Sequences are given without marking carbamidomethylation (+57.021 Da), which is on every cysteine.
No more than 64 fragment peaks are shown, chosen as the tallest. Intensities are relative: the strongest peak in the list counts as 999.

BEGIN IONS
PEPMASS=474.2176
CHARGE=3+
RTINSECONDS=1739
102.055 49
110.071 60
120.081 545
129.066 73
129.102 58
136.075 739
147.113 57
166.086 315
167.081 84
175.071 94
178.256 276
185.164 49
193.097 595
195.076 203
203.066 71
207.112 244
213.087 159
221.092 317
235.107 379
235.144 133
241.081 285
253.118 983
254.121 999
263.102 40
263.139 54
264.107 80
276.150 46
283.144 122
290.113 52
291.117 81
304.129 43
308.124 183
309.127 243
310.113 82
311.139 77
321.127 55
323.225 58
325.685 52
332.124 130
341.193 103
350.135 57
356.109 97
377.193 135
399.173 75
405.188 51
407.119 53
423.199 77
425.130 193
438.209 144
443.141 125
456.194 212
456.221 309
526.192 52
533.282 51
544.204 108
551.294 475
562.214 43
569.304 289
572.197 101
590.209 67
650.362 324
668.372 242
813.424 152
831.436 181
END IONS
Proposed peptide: EEDSFYVIN(-17.03)GHK
Match confidence: 0.75
Next best: other [0.25]
Annotation: y1 at 147.113, y3 at 341.193, y4 at 438.209, y5 at 551.294, y5^2+ at 276.150, y6 at 650.362, y6^2+ at 325.685, y7 at 813.424, y1-18 at 129.102, b2-18 at 241.081, b3-18 at 356.109, b4-18 at 443.141, b5-18 at 590.209, a1 at 102.055, DSF-18 internal at 332.124, DSF internal at 350.135, IN(-17.03)GH internal at 405.188, H immonium at 110.071, F immonium at 120.081, Y immonium at 136.075

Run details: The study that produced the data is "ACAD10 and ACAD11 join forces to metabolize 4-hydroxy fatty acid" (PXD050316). The origin of the sample is Homo sapiens. Conditions of this sample: material: cell lysate affinity pull-down; extract: anti-HA pull-down. Digestion of the proteins employed trypsin. Instrument used: Orbitrap Fusion Lumos. Fragmentation used: HCD.